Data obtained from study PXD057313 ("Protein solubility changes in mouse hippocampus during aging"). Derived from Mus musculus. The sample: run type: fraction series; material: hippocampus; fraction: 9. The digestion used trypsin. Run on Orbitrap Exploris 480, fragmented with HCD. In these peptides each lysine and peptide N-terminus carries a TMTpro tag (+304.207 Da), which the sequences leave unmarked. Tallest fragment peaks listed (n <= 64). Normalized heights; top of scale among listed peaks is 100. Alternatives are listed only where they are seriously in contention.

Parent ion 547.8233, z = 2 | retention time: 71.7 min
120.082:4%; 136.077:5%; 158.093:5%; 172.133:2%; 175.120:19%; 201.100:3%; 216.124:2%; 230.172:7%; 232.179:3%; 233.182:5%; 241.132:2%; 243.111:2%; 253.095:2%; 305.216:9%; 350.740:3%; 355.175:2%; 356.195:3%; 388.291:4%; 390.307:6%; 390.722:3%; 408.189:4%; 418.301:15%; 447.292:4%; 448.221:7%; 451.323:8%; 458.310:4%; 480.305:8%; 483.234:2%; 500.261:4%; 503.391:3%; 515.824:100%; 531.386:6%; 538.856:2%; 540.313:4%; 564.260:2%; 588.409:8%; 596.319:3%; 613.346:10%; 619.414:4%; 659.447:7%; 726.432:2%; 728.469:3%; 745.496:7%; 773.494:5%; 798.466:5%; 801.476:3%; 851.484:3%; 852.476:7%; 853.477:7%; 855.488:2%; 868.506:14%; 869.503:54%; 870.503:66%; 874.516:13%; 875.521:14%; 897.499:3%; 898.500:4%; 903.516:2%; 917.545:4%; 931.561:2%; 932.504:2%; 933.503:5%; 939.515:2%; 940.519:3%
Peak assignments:
y1 +R: 175.120
y5: 564.260
b1 +I: 418.301
b2 +I: 531.386
b3 +G: 588.409
b4 +A: 659.447
b5 +N: 773.494
y1-NH3: 158.093
y5-CH4SO: 500.261
y6-CH4SO: 613.346
a1: 390.307
a2: 503.391
a5: 745.496
p-CH4SO++: 515.824
intact tag: 305.216
Top candidate: IIGANM[+15.9949]R, good
Modified residues: oxidation on M6; Chemical formula: C40[13C]7H84N12[15N]2O13S; Share of listed intensity explained: 39%; Bonds covered: 6 of 6; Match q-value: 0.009